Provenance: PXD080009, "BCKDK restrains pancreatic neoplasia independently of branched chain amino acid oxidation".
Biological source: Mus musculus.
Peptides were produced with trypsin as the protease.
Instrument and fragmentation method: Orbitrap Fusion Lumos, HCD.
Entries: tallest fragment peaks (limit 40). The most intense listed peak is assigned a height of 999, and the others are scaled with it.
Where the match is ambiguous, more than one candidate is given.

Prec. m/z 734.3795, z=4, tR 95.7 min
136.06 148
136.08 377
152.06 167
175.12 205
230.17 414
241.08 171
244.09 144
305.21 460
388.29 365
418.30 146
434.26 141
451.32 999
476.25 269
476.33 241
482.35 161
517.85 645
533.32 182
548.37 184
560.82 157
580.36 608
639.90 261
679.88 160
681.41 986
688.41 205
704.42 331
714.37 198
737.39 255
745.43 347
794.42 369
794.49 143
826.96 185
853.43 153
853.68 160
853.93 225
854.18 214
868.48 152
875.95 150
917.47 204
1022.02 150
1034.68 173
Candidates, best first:
1. (+304.21)-TIK(+304.21)T(+79.97)PEDGGYTC(+57.02)EITEK(+304.21) - fairly confident
Mods: a TMTpro tag on the N-terminus, a TMTpro tag on K3, phosphorylation on T4, carbamidomethylation on C12 and a TMTpro tag on K17 | Calculated mass: 2933.4915 Da | Mass error: -0.9 ppm | Intensity explained: 59% | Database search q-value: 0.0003 | Taxon: Mus musculus | Measured neutral mass: 2933.489 Da | Stretches of unproven order: T1-K3, T4-E6, T11-E13
Marked peaks:
136.06 148 ?
136.08 377 imm Y
152.06 167 ?
175.12 205 ?
230.17 414 ?
241.08 171 ?
244.09 144 ?
305.21 460 tag ion
388.29 365 ?
418.30 146 ?
434.26 141 ?
451.32 999 y1+
476.25 269 ?
476.33 241 b3++
482.35 161 ?
517.85 645 b4-H3PO4++
533.32 182 ?
548.37 184 ?
560.82 157 ?
580.36 608 y2+
639.90 261 ?
679.88 160 b6++
681.41 986 y3+
688.41 205 b7-H3PO4++
704.42 331 ?
714.37 198 ?
737.39 255 b7++
745.43 347 b9-H3PO4++
794.42 369 b9++
794.49 143 y4+
826.96 185 b10-H3PO4++
853.43 153 ?
853.68 160 ?
853.93 225 ?
854.18 214 ?
868.48 152 ?
875.95 150 b10++
917.47 204 b11-H2O++
1022.02 150 b13-H3PO4++
1034.68 173 b4-H3PO4+